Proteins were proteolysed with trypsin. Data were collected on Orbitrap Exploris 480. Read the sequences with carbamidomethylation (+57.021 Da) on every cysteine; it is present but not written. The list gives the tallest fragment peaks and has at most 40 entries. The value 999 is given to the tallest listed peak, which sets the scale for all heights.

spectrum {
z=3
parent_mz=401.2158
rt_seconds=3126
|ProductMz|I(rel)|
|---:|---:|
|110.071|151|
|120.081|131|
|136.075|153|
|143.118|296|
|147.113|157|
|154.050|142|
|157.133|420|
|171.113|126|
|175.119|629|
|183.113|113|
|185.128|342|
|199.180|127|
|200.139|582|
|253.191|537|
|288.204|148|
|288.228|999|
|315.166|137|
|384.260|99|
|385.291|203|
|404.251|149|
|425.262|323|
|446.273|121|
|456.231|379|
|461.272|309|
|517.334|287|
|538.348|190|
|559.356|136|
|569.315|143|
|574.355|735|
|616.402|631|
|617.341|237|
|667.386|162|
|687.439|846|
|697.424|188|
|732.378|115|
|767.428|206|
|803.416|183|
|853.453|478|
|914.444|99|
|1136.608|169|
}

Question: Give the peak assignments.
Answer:
y1 +R: 175.119
y4 +HSG: 456.231
y5 +I: 569.315
y6 +Y: 732.378
y7 +A: 803.416
b2 +GL: 171.113
y8-H2O: 914.444
a2: 143.118
Imm-H: 110.071
Imm-Y: 136.075

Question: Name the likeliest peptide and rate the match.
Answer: GLVEAYIHSGR
Estimated confidence: almost certain, 99%